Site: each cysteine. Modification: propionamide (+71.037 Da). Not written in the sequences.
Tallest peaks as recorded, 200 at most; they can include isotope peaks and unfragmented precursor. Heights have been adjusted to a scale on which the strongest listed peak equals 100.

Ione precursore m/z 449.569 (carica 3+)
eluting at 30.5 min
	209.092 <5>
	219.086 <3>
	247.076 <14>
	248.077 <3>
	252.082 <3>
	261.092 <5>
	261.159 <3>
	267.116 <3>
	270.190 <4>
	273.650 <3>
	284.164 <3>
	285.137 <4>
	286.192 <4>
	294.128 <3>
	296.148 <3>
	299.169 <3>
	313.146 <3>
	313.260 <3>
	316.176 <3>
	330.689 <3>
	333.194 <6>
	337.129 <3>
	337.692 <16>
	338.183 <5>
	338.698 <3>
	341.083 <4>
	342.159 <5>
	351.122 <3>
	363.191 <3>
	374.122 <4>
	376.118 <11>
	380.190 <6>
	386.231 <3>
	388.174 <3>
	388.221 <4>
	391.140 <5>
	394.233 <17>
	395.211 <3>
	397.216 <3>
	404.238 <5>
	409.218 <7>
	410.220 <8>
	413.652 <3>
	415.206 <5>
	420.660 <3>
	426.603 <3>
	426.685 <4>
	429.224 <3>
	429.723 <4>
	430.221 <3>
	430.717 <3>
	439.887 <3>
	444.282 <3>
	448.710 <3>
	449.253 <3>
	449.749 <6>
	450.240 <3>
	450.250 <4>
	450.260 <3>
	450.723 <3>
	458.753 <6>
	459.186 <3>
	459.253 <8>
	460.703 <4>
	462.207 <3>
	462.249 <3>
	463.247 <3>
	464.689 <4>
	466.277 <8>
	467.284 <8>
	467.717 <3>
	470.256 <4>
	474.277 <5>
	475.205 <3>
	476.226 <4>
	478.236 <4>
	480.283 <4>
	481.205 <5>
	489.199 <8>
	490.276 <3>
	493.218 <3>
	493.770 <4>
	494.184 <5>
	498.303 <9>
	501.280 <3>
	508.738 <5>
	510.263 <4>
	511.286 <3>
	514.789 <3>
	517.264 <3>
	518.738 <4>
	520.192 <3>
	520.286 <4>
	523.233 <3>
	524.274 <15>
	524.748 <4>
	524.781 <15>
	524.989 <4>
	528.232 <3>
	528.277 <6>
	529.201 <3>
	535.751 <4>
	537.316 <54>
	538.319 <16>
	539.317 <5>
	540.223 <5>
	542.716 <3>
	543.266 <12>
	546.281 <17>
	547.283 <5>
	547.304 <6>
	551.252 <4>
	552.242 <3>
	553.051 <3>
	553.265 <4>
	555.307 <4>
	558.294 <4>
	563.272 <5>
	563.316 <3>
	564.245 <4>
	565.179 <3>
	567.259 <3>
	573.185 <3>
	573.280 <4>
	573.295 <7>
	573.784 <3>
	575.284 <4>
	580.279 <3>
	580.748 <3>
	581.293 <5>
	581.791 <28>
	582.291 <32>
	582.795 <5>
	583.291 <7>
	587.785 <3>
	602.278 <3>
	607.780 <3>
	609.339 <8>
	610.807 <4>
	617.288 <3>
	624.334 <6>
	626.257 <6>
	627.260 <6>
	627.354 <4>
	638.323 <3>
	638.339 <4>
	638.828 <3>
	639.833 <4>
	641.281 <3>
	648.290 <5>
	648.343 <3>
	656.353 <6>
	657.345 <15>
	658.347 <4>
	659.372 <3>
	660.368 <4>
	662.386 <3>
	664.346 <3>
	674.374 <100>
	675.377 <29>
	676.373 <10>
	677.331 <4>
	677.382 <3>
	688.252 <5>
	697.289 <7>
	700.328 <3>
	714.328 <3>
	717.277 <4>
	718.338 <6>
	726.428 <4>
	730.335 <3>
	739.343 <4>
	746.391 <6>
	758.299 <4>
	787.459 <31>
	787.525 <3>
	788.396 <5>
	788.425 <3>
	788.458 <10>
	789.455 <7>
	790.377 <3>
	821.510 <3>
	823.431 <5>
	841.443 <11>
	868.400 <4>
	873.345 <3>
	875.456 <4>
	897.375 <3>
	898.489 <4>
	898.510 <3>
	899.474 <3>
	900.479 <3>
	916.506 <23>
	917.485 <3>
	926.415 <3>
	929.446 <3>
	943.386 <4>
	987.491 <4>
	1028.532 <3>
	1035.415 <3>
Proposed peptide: ALDMEIHAYRK, secure
Modified residues: none
Molecular formula: C59H95N17O17S
Monoisotopic mass: 1345.6813 Da
Cleavages seen: 8 of 10
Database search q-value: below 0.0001
Measured neutral mass: 1345.685 Da
Specificity: one end was not made by the enzyme
Ion assignments: DM internal (247.076) | DM internal M+1 (248.077) | ME internal (261.092) | y2-17 (286.192) | y5^2 (337.692) | DME internal (376.118) | EIH internal (380.190) | y6^2 (394.233) | y7^2 (458.753) | y3 (466.277) | LDME internal (489.199) | y4-17 (520.286) | y8^2 (524.274) | y8^2 M+1 (524.781) | y4 (537.316) | y4 M+1 (538.319) | y9-17^2 (573.280) | y9-17^2 M+1 (573.784) | y9^2 (581.791) | y9^2 M+1 (582.291) | y9^2 M+2 (582.795) | y10^2 (638.339) | y5-17 (657.345) | y5-17 M+1 (658.347) | y5 (674.374) | y5 M+1 (675.377) | y6 (787.459) | y7-18 (898.489) | y7-17 (899.474) | y7-17 M+1 (900.479) | y7 (916.506)

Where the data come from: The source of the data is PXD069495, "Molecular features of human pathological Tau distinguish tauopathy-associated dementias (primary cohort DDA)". In terms of species, the sample is from Homo sapiens. Sample conditions: material: cerebral cortex; clinical group: Alzheimer disease; extract: sarkosyl-insoluble fraction. The protein sample was treated with trypsin for digestion. Data acquired on timsTOF Pro.